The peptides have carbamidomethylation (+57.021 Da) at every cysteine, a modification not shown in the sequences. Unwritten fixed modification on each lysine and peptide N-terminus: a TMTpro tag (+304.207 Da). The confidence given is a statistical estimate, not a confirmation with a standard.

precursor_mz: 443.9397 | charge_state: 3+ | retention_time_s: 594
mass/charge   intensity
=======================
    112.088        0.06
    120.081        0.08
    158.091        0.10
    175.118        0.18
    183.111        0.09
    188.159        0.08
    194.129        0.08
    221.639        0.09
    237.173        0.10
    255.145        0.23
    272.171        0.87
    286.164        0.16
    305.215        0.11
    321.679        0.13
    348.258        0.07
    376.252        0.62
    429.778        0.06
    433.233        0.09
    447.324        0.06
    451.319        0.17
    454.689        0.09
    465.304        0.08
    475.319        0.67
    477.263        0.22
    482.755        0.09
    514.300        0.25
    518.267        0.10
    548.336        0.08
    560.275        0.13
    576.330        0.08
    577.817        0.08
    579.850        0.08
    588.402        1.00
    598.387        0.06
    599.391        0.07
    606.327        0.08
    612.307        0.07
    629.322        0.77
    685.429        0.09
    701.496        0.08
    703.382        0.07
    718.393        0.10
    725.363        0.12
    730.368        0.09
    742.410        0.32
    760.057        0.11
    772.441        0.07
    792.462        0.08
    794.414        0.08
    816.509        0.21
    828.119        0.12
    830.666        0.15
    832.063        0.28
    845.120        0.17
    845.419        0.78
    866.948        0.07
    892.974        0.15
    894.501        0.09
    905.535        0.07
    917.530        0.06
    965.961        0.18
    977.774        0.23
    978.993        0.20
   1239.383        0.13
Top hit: AVLLDLEPR (confidence 0.99)
Molecular formula: C54[13C]7H105N13[15N]2O17
Error: -1.2 ppm
Intensity explained: 49%
Bond coverage: 7 of 8
Measured neutral mass: 1328.797 Da
Ions assigned: y1 at 175.118 | y2 at 272.171 | y4 at 514.300 | y5 at 629.322 | y6 at 742.410 | b1 at 376.252 | b2 at 475.319 | b3 at 588.402 | b4 at 701.496 | b5 at 816.509 | y1-NH3 at 158.091 | y2-NH3 at 255.145 | y5-NH3 at 612.307 | a1 at 348.258 | a2 at 447.324 | imm R-NH3 at 112.088 | tag ion at 305.215

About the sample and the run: organism=Homo sapiens. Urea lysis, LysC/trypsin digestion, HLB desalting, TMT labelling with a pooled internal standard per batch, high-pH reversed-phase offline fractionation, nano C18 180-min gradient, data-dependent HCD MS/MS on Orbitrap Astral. Sample details: run type: fraction series; material: spinal cord tissue; extract: high-pH reversed-phase peptide fraction; fraction: 87. For digestion, trypsin was used. Measured on Orbitrap Astral (HCD).